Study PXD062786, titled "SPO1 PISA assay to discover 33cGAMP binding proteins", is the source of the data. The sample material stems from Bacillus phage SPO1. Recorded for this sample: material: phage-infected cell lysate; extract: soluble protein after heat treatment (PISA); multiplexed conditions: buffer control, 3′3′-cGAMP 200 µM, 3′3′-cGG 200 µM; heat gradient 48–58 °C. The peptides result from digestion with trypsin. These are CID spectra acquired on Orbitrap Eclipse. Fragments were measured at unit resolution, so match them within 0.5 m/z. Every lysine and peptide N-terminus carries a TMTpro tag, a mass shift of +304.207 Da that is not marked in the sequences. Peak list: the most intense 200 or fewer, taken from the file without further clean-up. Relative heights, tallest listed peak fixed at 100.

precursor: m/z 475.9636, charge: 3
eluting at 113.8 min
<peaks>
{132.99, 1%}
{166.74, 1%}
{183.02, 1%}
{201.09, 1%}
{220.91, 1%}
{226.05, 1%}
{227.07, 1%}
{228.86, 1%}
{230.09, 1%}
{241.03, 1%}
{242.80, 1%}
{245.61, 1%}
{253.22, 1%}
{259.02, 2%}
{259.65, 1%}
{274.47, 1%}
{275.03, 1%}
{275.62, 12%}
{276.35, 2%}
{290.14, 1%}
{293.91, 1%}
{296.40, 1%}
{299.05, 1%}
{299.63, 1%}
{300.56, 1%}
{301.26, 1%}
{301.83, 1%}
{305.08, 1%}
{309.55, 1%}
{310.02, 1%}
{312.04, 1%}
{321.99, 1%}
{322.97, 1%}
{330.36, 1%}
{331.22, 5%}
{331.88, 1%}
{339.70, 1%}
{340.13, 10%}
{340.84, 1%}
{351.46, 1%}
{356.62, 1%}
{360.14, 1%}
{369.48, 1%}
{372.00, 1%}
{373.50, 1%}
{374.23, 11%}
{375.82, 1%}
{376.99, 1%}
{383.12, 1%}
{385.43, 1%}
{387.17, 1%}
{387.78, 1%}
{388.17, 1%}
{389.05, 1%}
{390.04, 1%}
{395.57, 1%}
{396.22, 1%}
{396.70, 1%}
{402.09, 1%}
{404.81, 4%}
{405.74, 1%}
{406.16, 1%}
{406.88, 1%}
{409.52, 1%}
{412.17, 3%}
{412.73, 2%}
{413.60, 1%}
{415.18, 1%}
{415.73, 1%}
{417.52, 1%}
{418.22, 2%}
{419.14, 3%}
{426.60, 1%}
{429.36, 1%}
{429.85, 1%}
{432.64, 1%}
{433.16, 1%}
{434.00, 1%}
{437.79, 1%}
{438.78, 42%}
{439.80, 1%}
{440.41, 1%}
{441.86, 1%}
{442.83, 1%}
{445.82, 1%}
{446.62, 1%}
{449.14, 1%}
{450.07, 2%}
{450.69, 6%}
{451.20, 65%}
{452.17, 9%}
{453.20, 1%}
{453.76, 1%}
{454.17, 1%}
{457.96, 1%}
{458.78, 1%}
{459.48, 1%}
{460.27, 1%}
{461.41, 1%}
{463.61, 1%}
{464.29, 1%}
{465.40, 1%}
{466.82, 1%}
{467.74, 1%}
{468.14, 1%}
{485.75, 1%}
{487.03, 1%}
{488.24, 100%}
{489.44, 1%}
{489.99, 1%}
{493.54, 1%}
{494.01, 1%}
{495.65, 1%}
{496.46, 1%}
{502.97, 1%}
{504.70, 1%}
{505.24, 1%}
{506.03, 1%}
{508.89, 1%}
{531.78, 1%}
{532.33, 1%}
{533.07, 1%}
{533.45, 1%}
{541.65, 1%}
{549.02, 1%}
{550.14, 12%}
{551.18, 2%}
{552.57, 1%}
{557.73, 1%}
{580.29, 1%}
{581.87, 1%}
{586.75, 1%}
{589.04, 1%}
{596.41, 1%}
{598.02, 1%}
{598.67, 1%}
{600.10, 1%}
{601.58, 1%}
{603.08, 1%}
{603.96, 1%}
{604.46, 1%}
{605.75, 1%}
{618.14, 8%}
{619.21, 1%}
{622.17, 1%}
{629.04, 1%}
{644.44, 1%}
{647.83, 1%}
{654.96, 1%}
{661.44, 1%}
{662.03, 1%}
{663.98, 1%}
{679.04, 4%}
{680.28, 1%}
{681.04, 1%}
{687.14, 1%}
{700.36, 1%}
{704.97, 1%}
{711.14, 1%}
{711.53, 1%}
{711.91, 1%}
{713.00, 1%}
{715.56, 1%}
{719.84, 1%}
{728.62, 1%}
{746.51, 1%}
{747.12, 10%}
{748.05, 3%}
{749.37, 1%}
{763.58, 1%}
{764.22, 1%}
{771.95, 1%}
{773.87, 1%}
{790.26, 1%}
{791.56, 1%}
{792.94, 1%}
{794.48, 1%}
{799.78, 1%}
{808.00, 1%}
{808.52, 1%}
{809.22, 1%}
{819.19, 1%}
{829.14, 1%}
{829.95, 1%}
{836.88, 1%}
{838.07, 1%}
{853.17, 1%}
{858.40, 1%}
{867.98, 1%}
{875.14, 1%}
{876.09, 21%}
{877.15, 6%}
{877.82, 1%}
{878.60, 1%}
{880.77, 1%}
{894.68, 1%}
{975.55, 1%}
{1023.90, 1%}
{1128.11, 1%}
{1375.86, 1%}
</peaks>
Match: ISIEEVK - 99%
PTMs: only the fixed ones
Theoretical neutral mass: 1424.8736 Da
Share of listed intensity explained: 78%
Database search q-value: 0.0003
Observed mass: 1424.869 Da
Order not fixed by the main ion series: I1-I3
Fragment matches:
mz,ion
275.62,y2^2
340.13,y3^2
374.23,b4^2
404.81,y4^2
438.78,b5^2
451.20,y1
452.17,y1 iso1
488.24,b6^2
550.14,y2
551.18,y2 iso1
618.14,b3
619.21,b3 iso1
679.04,y3
747.12,b4
748.05,b4 iso1
876.09,b5
877.15,b5 iso1